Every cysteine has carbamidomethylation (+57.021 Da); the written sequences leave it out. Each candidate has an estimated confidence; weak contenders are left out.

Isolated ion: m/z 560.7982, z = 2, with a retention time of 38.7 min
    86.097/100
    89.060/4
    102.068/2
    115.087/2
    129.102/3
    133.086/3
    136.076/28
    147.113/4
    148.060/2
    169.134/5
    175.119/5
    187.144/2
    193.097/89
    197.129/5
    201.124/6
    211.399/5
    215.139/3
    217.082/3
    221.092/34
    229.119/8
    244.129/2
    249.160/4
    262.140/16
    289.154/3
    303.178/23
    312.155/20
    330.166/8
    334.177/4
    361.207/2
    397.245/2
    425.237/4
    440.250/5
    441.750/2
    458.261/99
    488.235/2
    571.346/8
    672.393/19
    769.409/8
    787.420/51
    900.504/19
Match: GYIDTIPVDK (confidence 0.99)
Elemental formula: C51H81N11O17
Explained intensity: 91%
Protein match: ATP synthase subunit alpha (atpA, P27179)
Observed mass: 1119.582 Da
Interpreted peaks:
147.11  y(1)
262.14  y(2)
361.21  y(3)
458.26  y(4)
571.35  y(5)
672.39  y(6)
787.42  y(7)
900.50  y(8)
221.09  b(2)
334.18  b(3)
129.10  y(1)-H2O
244.13  y(2)-H2O
440.25  y(4)-H2O
769.41  y(7)-H2O
441.75  y(8)-H2O++
193.10  a(2)
169.13  PV-CO internal
187.14  TI-CO internal
197.13  PV internal
201.12  ID-CO internal
215.14  TI internal
217.08  DT internal
229.12  ID internal
312.16  PVD internal
330.17  IDT internal
425.24  IPVD internal
86.10  Imm-L/I
136.08  Imm-Y

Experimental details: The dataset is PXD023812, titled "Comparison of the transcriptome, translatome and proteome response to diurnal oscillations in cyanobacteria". The specimen is from Synechocystis sp. PCC 6803 substr. GT-I. Recorded for this sample: strain: PCC 6803 substrain GT-I; material: cells; medium: BG-11; setting: turbidostat photobioreactor, artificial day-night light regime, 7% CO2. Cleaved with trypsin. The instrument was Q Exactive HF, and the fragmentation method was HCD.